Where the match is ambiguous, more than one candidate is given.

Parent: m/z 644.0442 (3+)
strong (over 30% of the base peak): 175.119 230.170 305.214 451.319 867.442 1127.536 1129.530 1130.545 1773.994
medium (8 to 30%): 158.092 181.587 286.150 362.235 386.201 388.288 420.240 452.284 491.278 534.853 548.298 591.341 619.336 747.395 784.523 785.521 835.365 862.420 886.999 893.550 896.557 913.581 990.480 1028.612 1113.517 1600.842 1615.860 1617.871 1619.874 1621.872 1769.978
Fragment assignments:
451.319 y1
534.853 y4^2
362.235 b1
491.278 b2
548.298 b3
619.336 b4
747.395 b5
862.420 b6
990.480 b7
591.341 a4
305.214 cleaved tag
Assignment: [TMTpro]-GEGAQN[Deamidated]QGK[TMTpro]K[TMTpro]
ID confidence: 99%
Modified residues: a TMTpro tag on the N-terminus, deamidation on N6, a TMTpro tag on K9 and a TMTpro tag on K10
Bonds covered: 8 of 9
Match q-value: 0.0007
Protein match: Ribosome-binding protein 1 (Rrbp1, Q99PL5)
Precursor neutral mass: 1929.111 Da
Residues whose order the peaks leave open: G8-K9

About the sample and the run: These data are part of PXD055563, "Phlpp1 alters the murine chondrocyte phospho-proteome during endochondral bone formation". The sample was taken from Mus musculus. Digestion: trypsin. Measurements were performed with Orbitrap Fusion Lumos as the instrument.